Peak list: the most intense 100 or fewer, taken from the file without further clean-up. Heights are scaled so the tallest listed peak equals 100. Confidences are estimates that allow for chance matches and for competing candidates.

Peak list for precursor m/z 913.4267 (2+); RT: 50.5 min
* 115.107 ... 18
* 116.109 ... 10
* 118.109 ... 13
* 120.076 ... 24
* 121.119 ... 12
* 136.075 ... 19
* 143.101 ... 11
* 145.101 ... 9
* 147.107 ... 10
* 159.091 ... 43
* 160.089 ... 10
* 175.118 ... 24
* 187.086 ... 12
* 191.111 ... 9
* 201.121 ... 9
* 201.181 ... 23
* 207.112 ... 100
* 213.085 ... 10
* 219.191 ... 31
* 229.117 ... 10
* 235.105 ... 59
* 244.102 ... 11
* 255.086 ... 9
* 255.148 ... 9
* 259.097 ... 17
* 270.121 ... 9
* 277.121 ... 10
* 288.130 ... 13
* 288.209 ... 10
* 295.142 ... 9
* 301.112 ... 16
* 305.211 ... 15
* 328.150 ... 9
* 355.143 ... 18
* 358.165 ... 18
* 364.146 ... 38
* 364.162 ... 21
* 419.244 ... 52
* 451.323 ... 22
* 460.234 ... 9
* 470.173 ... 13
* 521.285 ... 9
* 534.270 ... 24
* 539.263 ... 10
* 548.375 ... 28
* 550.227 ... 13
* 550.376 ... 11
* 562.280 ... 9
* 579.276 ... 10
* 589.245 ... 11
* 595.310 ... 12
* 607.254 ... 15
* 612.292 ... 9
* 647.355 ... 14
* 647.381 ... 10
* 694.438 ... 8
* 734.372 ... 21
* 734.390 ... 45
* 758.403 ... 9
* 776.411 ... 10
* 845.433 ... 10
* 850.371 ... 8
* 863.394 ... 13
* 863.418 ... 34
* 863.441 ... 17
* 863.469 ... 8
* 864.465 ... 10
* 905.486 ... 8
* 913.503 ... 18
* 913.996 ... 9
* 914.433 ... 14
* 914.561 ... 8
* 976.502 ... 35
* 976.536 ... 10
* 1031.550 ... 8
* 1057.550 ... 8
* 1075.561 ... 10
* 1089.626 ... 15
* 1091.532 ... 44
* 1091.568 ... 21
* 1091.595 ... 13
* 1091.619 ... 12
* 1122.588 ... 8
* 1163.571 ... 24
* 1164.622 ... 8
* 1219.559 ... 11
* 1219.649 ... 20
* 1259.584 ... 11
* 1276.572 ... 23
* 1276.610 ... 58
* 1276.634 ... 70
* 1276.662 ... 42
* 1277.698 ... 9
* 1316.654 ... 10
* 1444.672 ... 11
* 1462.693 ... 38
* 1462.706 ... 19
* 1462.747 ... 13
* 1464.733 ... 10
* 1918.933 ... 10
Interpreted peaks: 175.118 y1+ +R, 288.209 y2+ +L, 419.244 y3+ +M, 534.270 y4+ +D, 647.355 y5+ +L, 734.390 y6+ +S, 863.418 y7+ +E, 976.502 y8+ +I, 1091.532 y9+ +D, 1276.610 y11+ +GQ, 1462.706 y12+ +W, 235.105 b2+ +SF, 364.146 b3+ +E, 550.227 b4+ +W, 607.254 b5+ +G, 845.433 y7-H2O+, 1259.584 y11-NH3+, 1444.672 y12-H2O+, 589.245 b5-H2O+, 207.112 a2+, 301.112 internal GQD, 159.091 immonium W, 115.107 reporter ion, 116.109 reporter ion, 118.109 reporter ion, 121.119 reporter ion
Sequence: SFEWGQDIESLDMLR
How sure: near certain
Modifications: none
Calculated mass: 1824.8352 Da
Intensity explained: 41%
Cleavages seen: 13 of 14
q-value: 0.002
Protein: Stress-response A/B barrel domain-containing protein (Ahy_A08g039458, A0A444Y7G3)
Residues: 37-51
Observed mass: 1824.839 Da

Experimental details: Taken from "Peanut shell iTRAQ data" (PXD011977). The sample was taken from Arachis hypogaea. Protein cleavage by trypsin. The data come from TripleTOF 5600.